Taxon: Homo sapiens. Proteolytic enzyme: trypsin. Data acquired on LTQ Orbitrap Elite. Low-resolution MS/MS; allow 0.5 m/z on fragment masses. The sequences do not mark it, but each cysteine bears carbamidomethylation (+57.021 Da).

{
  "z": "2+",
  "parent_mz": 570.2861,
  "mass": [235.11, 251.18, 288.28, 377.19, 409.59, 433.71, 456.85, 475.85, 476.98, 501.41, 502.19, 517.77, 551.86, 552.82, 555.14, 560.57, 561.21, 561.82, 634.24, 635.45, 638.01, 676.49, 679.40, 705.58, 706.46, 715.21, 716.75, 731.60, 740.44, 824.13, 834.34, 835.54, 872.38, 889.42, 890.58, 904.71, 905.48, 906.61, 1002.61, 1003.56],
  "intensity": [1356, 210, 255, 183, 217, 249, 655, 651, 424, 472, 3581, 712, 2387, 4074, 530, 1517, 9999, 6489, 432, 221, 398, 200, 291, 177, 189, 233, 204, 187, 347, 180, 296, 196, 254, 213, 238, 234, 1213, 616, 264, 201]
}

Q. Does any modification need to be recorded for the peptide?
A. Yes, it carries a heavy SILAC label on R11.

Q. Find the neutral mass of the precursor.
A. Neutral mass = 2 × (m/z − 1.00728) = 1138.558 Da.

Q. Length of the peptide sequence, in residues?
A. 11 residues in total.

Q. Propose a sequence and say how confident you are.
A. HPAEAPNNGAR(+6.02)
Estimated probability: 98%
Next best: -

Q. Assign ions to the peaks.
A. y6 (634.24) | y8 (834.34) | y9 (905.48) | y10 (1002.61) | y10++ (502.19) | b2 (235.11) | b3-H2O (288.28) | parent-H2O++ (561.21) | y9 13C (906.61) | y10 13C (1003.56)